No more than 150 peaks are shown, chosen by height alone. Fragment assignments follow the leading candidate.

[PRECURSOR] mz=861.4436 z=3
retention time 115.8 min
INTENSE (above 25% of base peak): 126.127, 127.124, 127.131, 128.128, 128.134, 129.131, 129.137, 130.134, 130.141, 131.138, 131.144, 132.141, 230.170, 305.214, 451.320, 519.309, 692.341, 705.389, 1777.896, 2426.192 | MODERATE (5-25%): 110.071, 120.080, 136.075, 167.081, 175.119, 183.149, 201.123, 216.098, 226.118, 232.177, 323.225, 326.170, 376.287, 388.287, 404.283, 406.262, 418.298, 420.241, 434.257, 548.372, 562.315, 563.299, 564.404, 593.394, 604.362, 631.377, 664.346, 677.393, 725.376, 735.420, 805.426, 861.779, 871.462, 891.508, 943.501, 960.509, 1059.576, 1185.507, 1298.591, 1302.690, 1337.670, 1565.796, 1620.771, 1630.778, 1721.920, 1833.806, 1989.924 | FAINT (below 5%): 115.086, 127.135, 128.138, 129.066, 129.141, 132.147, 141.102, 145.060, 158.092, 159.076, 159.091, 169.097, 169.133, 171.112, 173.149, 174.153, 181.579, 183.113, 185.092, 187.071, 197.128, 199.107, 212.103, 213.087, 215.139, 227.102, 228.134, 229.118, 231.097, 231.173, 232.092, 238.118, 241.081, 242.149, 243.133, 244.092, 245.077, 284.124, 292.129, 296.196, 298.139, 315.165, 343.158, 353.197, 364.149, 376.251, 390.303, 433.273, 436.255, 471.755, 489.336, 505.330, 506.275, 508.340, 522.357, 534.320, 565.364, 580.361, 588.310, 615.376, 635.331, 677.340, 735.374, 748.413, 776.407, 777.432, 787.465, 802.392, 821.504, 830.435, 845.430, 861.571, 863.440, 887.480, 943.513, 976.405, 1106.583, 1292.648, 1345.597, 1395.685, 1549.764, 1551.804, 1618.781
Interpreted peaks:
451.320,y1
522.357,y2
593.394,y3
821.504,y5
1337.670,y9
1551.804,y11
776.407,y11^2
1777.896,y13
434.257,b1
563.299,b2
692.341,b3
805.426,b4
1630.778,b11
1989.924,b14
505.330,y2-NH3
406.262,a1
664.346,a3
777.432,a4
120.080,immonium F
305.214,tag ion
126.127,tag reporter
127.124,tag reporter
127.131,tag reporter
127.135,tag reporter
128.128,tag reporter
128.134,tag reporter
128.138,tag reporter
129.131,tag reporter
129.137,tag reporter
129.141,tag reporter
130.134,tag reporter
130.141,tag reporter
131.138,tag reporter
131.144,tag reporter
132.141,tag reporter
132.147,tag reporter
Suggested sequence: (+304.21)-EEEIPETISFEMLDAAK(+304.21) and a sodium ion in place of a proton (+21.982 Da), position not fixed by the fragments
Certainty: highly likely
Protein: Protein FAM162A (Fam162a, Q9D6U8)
Location: 81-97
Taxon: Mus musculus

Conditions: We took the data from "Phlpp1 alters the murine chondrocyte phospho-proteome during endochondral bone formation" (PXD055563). Sample: Mus musculus. Sample conditions: material: chondrocytes; extract: total protein (unenriched); fraction: 05. Peptides were generated by digestion with trypsin. Spectra from Orbitrap Fusion Lumos.